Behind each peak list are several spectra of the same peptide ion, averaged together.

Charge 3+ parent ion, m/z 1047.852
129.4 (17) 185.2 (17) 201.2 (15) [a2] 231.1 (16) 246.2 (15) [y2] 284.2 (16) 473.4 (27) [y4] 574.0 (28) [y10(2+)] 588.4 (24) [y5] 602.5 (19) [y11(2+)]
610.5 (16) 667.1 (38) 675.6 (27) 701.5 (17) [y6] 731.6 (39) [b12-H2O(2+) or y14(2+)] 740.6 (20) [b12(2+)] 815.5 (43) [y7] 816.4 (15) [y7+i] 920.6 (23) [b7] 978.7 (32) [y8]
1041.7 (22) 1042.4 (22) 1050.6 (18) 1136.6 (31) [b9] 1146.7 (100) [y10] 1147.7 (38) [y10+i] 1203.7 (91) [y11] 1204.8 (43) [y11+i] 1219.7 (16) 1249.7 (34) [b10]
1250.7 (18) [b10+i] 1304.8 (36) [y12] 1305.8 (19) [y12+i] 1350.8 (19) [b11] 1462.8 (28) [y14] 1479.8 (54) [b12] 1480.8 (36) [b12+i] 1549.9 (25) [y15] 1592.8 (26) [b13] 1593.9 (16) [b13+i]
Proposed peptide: IDLC(cam)RFDESLTEISGTTGPAYNIDNLVK
Est. probability: 0.99
Modifications: carbamidomethylation on C4
Formula: C136H217N35O48S

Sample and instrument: Species: Zea mays. For these spectra the fragmentation method was HCD. Fragment m/z values are accurate only to about 0.5.